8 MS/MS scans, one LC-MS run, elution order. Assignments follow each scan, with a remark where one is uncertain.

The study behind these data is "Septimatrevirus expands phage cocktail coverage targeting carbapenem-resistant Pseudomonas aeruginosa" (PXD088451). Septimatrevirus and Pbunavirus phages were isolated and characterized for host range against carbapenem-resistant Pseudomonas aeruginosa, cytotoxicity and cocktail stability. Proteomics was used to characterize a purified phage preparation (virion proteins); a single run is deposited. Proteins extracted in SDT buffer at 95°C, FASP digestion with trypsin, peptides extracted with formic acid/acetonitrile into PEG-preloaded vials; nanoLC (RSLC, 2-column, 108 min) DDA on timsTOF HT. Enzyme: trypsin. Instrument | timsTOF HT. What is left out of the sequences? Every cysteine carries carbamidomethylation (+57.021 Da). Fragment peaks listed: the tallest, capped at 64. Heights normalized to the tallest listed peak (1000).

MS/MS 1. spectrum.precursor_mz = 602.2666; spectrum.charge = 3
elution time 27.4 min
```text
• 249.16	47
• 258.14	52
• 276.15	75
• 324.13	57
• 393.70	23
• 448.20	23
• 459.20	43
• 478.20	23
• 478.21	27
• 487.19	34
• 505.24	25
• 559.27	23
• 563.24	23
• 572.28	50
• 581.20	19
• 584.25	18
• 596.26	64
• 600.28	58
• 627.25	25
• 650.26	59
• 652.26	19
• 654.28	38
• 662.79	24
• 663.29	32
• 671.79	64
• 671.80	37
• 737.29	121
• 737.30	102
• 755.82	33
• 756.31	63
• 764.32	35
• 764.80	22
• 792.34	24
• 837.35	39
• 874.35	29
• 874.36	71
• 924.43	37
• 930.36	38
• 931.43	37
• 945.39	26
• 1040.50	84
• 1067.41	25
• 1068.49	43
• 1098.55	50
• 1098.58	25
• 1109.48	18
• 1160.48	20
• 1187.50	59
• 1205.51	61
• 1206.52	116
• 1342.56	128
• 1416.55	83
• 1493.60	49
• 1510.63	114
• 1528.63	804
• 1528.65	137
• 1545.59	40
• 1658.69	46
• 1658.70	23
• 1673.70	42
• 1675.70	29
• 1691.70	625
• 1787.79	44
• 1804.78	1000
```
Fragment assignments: y2 276.15, y4 448.20, y5 563.24, y6 650.26, y7 737.29, y8 874.35, y9 945.39, y11 1205.51, y12 1342.56, y12^2 671.79, y14 1528.63, y15 1691.70, b5 600.28, b8 931.43, b9 1068.49, b15 1658.69, y2-18 258.14, y11-18 1187.50, y12-18^2 662.79, y14-18 1510.63, y14-18^2 755.82, y15-18 1673.70, y15-18^2 837.35, b14-18^2 756.31, a2 249.16, a5 572.28, a9 1040.50, p-18^3 596.26, p 1804.78, int(GEH) 324.13, int(YGEH) 487.19, y12-18^2 isotope 663.29
Suggested sequence: LYGEHPYAHSSDGDEK, probability 99%
Intensity explained: 75% | Cleavages seen: 12 of 15

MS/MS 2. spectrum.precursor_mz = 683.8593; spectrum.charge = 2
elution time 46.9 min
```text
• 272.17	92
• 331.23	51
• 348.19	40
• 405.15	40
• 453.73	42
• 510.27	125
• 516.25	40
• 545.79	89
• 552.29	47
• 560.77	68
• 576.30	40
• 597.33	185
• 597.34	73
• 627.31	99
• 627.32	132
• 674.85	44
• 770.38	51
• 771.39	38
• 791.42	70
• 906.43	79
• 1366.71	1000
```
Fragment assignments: y2 272.17, y5 597.33, y7 791.42, y8 906.43, y8^2 453.73, y9^2 510.27, y10^2 545.79, y11^2 627.32, b3 348.19, b5 576.30, b7 770.38, p-18^2 674.85, p 1366.71
Suggested sequence: IYAIDGHPVEPR, probability 99%
Intensity explained: 81% | Cleavages seen: 7 of 11

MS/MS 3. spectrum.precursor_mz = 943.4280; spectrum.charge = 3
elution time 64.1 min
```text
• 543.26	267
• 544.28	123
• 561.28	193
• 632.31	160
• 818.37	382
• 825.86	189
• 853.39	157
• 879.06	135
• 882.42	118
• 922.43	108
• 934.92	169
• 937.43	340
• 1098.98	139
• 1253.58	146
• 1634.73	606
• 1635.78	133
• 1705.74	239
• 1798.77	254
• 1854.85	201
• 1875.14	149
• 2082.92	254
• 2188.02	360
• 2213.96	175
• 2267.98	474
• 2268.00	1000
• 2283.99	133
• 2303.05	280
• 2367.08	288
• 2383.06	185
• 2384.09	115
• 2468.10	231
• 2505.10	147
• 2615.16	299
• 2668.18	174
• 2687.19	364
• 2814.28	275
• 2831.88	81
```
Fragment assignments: y15 1634.73, y16 1705.74, y16^2 853.39, y19 2082.92, y20^2 1098.98, y21 2268.00, y22 2367.08, y23 2468.10, y24 2615.16, b6 561.28, b7 632.31, y25-18 2668.18, b6-18 543.26, p-18^3 937.43
Suggested sequence: AAAM(+15.99)TVANETFAPEGGDMDIRPYDGGR, probability 90%
Intensity explained: 48% | Cleavages seen: 8 of 26

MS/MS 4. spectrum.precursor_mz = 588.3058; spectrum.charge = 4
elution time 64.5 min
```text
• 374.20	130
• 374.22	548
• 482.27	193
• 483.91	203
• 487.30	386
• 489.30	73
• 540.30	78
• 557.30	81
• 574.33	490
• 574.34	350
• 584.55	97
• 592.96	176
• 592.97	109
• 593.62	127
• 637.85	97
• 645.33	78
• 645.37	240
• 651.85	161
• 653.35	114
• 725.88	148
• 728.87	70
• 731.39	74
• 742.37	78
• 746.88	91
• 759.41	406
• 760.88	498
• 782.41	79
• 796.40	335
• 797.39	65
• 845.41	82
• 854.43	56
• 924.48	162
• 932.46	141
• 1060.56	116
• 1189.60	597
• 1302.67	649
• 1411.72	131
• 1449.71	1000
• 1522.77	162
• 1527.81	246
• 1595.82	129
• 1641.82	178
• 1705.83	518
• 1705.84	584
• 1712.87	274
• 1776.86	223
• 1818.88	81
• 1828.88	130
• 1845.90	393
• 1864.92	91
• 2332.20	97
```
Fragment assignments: y4 374.22, y5 487.30, y6 574.33, y7 645.37, y8 759.41, y13^2 645.33, b4 482.27, b8 924.48, b10 1189.60, b11 1302.67, b11^2 651.85, b12 1449.71, b12^3 483.91, b13^2 760.88, b14^2 796.40, b15 1705.83, b16 1776.86, b16^3 592.96, b17^2 932.46, y6-17 557.30, y8-17 742.37, b16-64 1712.87, b17-18 1845.90
Suggested sequence: RPDILEAEHQLM(+15.99)AANASIGAAR, probability 99%
Intensity explained: 67% | Cleavages seen: 12 of 21

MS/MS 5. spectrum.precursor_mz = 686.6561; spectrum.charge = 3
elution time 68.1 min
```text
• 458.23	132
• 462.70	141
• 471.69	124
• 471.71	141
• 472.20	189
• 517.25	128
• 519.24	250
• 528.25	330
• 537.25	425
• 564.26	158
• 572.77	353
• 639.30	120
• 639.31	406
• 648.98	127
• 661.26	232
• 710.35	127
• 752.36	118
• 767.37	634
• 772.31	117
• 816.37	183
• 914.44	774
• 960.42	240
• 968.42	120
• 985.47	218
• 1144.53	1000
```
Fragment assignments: y5 639.31, y6 710.35, y7 767.37, y8 914.44, y9 985.47, b6 661.26, b9 960.42, b10^2 537.25, b11 1144.53, b11^2 572.77, b9-18^2 471.71, b10-18^2 528.25, b16-18^2 816.37
Suggested sequence: GSHYTDPTTLAFGATEFSR, probability 90%
Intensity explained: 75% | Cleavages seen: 7 of 18

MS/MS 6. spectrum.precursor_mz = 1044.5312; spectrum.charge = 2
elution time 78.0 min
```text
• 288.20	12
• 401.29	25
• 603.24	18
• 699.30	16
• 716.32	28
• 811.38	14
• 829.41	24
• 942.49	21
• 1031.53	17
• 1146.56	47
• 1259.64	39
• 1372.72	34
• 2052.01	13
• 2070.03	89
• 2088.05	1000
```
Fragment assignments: y2 288.20, y3 401.29, y9 1031.53, y10 1146.56, y11 1259.64, y12 1372.72, b6 603.24, b7 716.32, b8 829.41, b9 942.49, b7-17 699.30, p 2088.05
Suggested sequence: TGTNNDILLDDNGNMVILR, probability 90%
Intensity explained: 92% | Cleavages seen: 7 of 18

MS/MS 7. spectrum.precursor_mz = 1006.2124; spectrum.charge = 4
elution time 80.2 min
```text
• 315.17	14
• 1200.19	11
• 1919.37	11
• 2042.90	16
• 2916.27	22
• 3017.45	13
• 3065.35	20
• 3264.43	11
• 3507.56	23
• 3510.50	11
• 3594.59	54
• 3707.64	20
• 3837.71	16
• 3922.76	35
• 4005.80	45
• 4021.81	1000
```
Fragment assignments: y26 3264.43, y28 3507.56, y29 3594.59, y30 3707.64, y32 3922.76, b3 315.17, b26 3065.35, p 4021.81
Suggested sequence: VSQISNEAFENDNHQFEFHPSFDM(+15.99)VVTYNQYIR, probability 60%

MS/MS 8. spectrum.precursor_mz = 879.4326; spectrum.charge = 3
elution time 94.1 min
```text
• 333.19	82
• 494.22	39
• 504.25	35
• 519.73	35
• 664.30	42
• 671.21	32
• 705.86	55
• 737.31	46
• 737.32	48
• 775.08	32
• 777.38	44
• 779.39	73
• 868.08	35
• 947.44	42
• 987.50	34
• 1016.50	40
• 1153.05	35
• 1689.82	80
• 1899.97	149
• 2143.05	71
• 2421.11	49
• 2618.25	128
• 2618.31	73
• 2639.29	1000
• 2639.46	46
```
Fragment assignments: y2 333.19, y5 664.30, y6 777.38, y14 1689.82, y16 1899.97, y18 2143.05, y20 2421.11, b4 494.22, b6 737.31, b8 947.44, b13-18^2 705.86
Suggested sequence: SKDYNEPLPALSLMYHLSDEWK, probability 90%
Intensity explained: 30% | Cleavages seen: 7 of 21